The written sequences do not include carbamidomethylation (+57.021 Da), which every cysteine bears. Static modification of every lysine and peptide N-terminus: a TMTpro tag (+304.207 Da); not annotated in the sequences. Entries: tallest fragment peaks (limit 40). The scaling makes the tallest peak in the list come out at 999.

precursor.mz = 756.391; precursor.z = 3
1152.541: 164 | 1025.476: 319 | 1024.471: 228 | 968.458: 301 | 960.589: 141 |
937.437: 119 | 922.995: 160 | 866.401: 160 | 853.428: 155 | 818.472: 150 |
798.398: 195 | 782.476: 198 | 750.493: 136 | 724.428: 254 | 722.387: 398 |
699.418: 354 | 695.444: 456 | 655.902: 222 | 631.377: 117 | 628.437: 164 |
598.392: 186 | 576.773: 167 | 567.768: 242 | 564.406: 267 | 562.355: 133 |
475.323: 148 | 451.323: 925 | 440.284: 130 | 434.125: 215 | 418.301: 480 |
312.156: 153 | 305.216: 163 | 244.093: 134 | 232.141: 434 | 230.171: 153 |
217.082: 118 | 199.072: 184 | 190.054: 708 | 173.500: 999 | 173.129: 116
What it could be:
* GISCMN(+0.98)TTVSESPFK - very strong, 98%
Modified residues: deamidation on N6
Calculated mass: 2266.1471 Da
Share of listed intensity explained: 31%
Bond coverage: 9 of 14
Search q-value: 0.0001
Annotated peaks: {"whole tag": 305.216, "y1": 451.323, "b2": 475.323, "b3": 562.355, "y2": 598.392, "y3": 695.444, "b4": 722.387, "y4": 782.476, "b5": 853.428, "b6": 968.458, "b8-H2O": 1152.541}

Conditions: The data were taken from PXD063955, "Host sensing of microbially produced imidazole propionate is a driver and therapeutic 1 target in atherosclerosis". Organism: Mus musculus. The protein sample was treated with trypsin for digestion. MS instrument: Orbitrap Fusion | fragmentation: HCD.